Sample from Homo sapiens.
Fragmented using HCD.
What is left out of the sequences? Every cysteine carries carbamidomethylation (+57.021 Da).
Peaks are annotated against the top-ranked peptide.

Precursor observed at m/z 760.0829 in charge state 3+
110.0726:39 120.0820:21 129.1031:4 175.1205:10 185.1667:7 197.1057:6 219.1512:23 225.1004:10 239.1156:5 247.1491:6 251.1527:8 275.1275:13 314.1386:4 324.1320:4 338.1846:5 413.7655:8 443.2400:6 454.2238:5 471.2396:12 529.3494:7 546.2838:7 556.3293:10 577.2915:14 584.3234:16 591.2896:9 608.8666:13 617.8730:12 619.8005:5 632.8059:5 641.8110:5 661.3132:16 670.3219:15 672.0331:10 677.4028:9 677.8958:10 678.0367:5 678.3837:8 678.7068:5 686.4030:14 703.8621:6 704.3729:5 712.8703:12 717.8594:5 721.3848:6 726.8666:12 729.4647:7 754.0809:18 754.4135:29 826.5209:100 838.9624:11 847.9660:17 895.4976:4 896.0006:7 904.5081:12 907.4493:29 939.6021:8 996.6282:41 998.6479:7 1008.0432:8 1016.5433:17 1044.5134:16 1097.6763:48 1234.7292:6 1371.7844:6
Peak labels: 175.1205 y_1 +R, 529.3494 y_4 +LLQ, 729.4647 y_6 +SI, 826.5209 y_7 +P, 413.7655 y_7++, 939.6021 y_8 +L, 996.6282 y_9 +G, 1097.6763 y_10 +T, 1234.7292 y_11 +H, 617.8730 y_11++, 1371.7844 y_12 +H, 686.4030 y_12++, 847.9660 y_15++ +HAD, 904.5081 y_16++ +L, 1016.5433 y_18++ +SH, 678.0367 y_18+++, 247.1491 b_2 +FV, 471.2396 b_4 +SH, 584.3234 b_5 +L, 721.3848 b_6 +H, 907.4493 b_8 +AD, 454.2238 b_8++, 1044.5134 b_9 +H, 591.2896 b_10++ +H, 641.8110 b_11++ +T, 670.3219 b_12++ +G, 726.8666 b_13++ +L, 608.8666 y_11-H2O++, 677.4028 y_12-H2O++, 677.8958 y_12-NH3++, 838.9624 y_15-H2O++, 895.4976 y_16-H2O++, 896.0006 y_16-NH3++, 1008.0432 y_18-NH3++, 632.8059 b_11-H2O++, 661.3132 b_12-H2O++, 717.8594 b_13-H2O++, 219.1512 a_2, 443.2400 a_4, 556.3293 a_5, 754.0809 prec-H2O+++, 754.4135 prec-NH3+++, 197.1057 int. SH-CO, 225.1004 int. SH, 239.1156 int. HT, 251.1527 int. HL, 275.1275 int. HH, 324.1320 int. HAD, 338.1846 int. SHL, 110.0726 imm H, 120.0820 imm F
Match: FVSHLHADHHTGLPSILLQR 0.99
Formula: C103H160N32O27 | Monoisotopic mass: 2277.2131 Da | Explained intensity: 89% | Protein match: Zinc phosphodiesterase ELAC protein 2 (ELAC2, Q9BQ52) | Position in protein: 543-562 | Organism: Homo sapiens | Observed mass: 2277.227 Da | Stretches of unproven order: F1-V2, S3-H4, A7-D8, S15-I16, L17-Q19